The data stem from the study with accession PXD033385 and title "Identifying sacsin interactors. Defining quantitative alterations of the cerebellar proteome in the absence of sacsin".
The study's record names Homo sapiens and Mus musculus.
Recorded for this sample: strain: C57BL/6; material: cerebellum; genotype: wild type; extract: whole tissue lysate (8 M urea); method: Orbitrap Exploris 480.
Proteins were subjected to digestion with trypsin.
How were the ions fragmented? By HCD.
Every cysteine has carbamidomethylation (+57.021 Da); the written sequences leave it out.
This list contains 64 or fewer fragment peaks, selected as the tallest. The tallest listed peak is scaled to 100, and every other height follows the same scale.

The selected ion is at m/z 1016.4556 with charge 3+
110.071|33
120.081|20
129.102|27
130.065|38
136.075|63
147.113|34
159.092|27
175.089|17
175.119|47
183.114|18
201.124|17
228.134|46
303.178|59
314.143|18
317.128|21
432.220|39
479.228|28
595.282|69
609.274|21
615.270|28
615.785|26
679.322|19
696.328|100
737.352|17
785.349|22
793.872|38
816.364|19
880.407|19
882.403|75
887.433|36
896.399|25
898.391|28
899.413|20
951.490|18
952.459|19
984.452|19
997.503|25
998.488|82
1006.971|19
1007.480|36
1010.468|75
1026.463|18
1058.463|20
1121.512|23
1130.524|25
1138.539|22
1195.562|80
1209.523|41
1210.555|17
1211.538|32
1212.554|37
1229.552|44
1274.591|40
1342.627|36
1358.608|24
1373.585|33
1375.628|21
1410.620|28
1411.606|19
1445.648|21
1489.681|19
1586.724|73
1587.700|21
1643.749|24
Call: no peptide assigned